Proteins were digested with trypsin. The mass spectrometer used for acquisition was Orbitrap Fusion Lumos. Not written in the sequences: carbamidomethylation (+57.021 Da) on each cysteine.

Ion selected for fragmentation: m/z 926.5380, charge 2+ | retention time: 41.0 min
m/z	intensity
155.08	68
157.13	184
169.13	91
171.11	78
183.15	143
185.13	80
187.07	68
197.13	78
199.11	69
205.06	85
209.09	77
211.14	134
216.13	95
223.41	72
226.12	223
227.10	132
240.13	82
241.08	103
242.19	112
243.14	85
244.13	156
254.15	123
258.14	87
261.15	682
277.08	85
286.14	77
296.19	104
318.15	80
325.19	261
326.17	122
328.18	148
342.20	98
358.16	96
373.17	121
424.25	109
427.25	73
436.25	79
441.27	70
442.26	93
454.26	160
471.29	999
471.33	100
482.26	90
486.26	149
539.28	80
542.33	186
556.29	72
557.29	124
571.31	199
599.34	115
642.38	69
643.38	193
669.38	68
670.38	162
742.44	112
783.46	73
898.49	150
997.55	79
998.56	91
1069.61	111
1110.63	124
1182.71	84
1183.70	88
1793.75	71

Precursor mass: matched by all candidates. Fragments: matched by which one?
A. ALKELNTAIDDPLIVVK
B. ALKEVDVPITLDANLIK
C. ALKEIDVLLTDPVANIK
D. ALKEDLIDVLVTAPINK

D
Ion types: b and y; matched: 5 for A, 2 for B, 5 for C and 15 for D.

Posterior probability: 0.99
Marked peaks: a2 = 157.13, int. PI-CO = 183.15, b2 = 185.13, int. PI = 211.14, int. KE-H2O = 240.13, int. LK = 242.19, y2-H2O = 243.14, y2-NH3 = 244.13, int. KE = 258.14, y2 = 261.15, b3-NH3 = 296.19, int. PIN = 325.19, int. IDV = 328.18, int. DLI = 342.20, int. EDL = 358.16, int. KED = 373.17, b4-H2O = 424.25, int. DVLV = 427.25, int. LIDV = 441.27, b4 = 442.26, y4-NH3 = 454.26, y4 = 471.29, int. LKED = 486.26, b5-H2O = 539.28, y5 = 542.33, b5 = 557.29, a6 = 642.38, y6 = 643.38, b6 = 670.38, y7 = 742.44, b7 = 783.46, b8 = 898.49, b9 = 997.55, b9 isotope = 998.56, y10 = 1069.61, b10 = 1110.63, y11 = 1182.71, y11 isotope = 1183.70